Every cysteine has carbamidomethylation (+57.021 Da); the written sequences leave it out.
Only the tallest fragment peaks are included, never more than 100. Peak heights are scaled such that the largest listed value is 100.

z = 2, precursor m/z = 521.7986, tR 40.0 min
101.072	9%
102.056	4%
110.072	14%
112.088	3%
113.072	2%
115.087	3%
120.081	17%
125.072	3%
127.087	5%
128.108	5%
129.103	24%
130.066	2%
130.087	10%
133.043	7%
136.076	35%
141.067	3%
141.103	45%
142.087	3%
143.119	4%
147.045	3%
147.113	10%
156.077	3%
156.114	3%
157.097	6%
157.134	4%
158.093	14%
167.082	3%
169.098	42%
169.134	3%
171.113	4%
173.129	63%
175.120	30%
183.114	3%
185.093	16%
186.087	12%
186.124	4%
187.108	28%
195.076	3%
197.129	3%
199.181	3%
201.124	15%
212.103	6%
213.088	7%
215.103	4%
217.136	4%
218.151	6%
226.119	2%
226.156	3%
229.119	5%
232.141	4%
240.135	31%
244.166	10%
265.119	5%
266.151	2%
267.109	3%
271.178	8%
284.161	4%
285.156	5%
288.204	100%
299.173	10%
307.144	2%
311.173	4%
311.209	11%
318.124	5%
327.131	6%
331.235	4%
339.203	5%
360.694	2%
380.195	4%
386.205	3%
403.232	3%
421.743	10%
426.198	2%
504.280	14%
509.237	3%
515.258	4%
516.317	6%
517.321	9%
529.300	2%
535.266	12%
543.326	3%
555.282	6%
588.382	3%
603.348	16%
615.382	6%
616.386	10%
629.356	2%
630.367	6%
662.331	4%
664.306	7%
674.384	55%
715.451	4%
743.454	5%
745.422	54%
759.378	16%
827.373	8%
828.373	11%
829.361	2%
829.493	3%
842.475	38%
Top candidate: TVPAAVTDLR
Match confidence: 99%
Modifications: none
Molecular formula: C45H79N13O15
Share of listed intensity explained: 54%
Bonds covered: 8 of 9
Protein: Receptor-type tyrosine-protein phosphatase beta (PTPRB, P23467)
Neutral mass: 1041.583 Da
Order not fixed by the main ion series: T1-V2
Peak identities:
imm. R-NH3 112.088
int(PA-CO) 141.103
int(AV-CO) 143.119
y1-NH3 158.093
int(PA) 169.098
int(VP-CO) 169.134
int(AV) 171.113
a2 173.129
y1 175.120
b2-H2O 183.114
int(VP) 197.129
b2 201.124
int(DL) 229.119
int(PAA) 240.135
y2-NH3 271.178
y2 288.204
int(VPAA) 339.203
y3-NH3 386.205
y3 403.232
y8^2 421.743
y4 504.280
int(PAAVTD) 555.282
y5 603.348
y6 674.384
y7 745.422
y8 842.475

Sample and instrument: The sample was sourced from Homo sapiens. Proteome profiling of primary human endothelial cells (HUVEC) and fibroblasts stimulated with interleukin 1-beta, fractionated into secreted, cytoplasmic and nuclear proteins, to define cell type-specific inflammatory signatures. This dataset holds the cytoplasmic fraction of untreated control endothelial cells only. Sample conditions: strain: HUVEC (primary human umbilical vein endothelial cells); material: endothelial cells; extract: cytoplasmic protein fraction; treatment: untreated control; method: Q Exactive, data-dependent acquisition, label-free. Protease used: trypsin. Method used for fragmentation: HCD.